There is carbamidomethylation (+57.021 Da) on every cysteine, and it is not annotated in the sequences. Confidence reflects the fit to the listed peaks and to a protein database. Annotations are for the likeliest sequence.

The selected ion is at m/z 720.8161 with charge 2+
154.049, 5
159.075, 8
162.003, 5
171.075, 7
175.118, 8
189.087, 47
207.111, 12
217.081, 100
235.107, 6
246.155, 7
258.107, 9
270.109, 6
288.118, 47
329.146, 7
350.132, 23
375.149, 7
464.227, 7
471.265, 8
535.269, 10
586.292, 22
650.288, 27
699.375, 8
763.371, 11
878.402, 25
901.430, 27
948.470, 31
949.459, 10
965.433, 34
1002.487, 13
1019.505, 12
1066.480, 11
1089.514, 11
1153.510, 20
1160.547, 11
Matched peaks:
| m/z | ion |
|---|---|
| 159.075 | int(AS) |
| 175.118 | y_1 |
| 189.087 | a_2 |
| 217.081 | b_2 |
| 246.155 | y_2 |
| 258.107 | int(DAA) |
| 270.109 | b_3-H2O |
| 288.118 | b_3 |
| 375.149 | b_4 |
| 464.227 | y_4 |
| 471.265 | y_5-CH4SO |
| 535.269 | y_5 |
| 586.292 | y_6-CH4SO |
| 650.288 | y_6 |
| 699.375 | y_7-CH4SO |
| 763.371 | y_7 |
| 878.402 | y_8 |
| 901.430 | y_9-CH4SO |
| 965.433 | y_9 |
| 1002.487 | y_10-CH4SO |
| 1066.480 | y_10 |
| 1089.514 | y_11-CH4SO |
| 1153.510 | y_11 |
| 1160.547 | y_12-CH4SO |
Proposed sequence: SEASTSDIDAAM[Oxidation]AR
ID confidence: firm
Chemical formula: C55H93N17O26S | Theoretical neutral mass: 1439.6198 Da | Precursor mass error: -1.5 ppm | Backbone bonds with an ion: 11 of 13 | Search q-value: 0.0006 | Stretches of unproven order: S1-E2, A11-M12

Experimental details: Protein digestion was performed with trypsin. Data were collected on Q Exactive.